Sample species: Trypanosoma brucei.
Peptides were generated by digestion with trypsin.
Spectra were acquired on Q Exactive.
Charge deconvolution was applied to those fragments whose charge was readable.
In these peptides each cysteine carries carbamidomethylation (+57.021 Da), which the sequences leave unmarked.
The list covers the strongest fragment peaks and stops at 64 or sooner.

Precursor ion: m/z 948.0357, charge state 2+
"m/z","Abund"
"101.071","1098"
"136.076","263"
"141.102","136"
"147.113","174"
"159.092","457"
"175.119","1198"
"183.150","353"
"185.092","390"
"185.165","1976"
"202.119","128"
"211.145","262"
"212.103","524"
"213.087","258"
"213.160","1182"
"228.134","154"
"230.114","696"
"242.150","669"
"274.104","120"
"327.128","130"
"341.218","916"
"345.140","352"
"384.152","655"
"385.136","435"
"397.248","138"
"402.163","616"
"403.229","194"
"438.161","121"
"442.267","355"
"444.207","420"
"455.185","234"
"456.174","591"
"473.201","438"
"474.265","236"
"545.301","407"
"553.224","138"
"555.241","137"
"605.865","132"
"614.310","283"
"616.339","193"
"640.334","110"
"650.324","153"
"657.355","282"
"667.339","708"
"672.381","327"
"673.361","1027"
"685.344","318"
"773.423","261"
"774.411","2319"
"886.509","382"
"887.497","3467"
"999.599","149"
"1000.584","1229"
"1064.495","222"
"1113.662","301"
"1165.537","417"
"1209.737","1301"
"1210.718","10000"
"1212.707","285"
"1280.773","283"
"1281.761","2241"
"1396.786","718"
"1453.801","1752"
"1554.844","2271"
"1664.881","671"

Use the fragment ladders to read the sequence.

The neutral mass of the precursor (m/z 948.0357, 2+) is 1894.057 Da.

Take water plus a proton (19.018) as the start and read the y series from the C-terminus:
y1 175.119: +156.101 = R
y3 403.229: +228.110 = a gap (could be D + L/I, or E + V, or M + P, in either order)
y4 474.265: +71.036 = A
y5 545.301: +71.036 = A
y6 616.339: +71.038 = A
y7 673.361: +57.022 = G
y8 774.411: +101.050 = T
y9 887.497: +113.086 = L/I
y10 1000.584: +113.087 = L/I
y11 1113.662: +113.078 = L/I
y12 1210.718: +97.056 = P
y13 1281.761: +71.043 = A
y14 1396.786: +115.025 = D
y15 1453.801: +57.015 = G
y16 1554.844: +101.043 = T
Remainder from the last y ion to MH+: 340.22 = a stretch that the mass alone does not identify

b-ion ladder, read starting at the N-terminus, from a single proton (1.007):
b2 213.160: +212.153 = a gap (could be L/I + V, in either order)
b3 341.218: +128.058 = Q
b4 442.267: +101.049 = T
b6 614.310: +172.043 = a gap (could be D + G, in either order)
b7 685.344: +71.034 = A

From these steps alone: {212.153}QTGDAPLLLTGAAA{228.110}R. Any L could be I.

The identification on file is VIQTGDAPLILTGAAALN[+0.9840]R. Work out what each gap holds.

Gap 212.153 -> VI (212.152)
Gap 228.110 -> LN[+0.9840] (228.111)
The whole peptide comes to 1894.052 Da, against 1894.057 measured.

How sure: 0.95
Matched peaks: y1 = 175.119, y3 = 403.229, y4 = 474.265, y5 = 545.301, y6 = 616.339, y7 = 673.361, y8 = 774.411, y9 = 887.497, y10 = 1000.584, y11 = 1113.662, y12 = 1210.718, y12++ = 605.865, y13 = 1281.761, y14 = 1396.786, y15 = 1453.801, y16 = 1554.844, b2 = 213.160, b3 = 341.218, b4 = 442.267, b6 = 614.310, b7 = 685.344, y17-H2O = 1664.881, b7-H2O = 667.339, a2 = 185.165, a7 = 657.355, internal-PL-CO = 183.150, internal-QT-CO = 202.119, internal-PL = 211.145, internal-QT-H2O = 212.103, internal-QT = 230.114, internal-IQ = 242.150, internal-TGD = 274.104, internal-TGDA = 345.140, internal-QTGD = 402.163, immonium Q = 101.071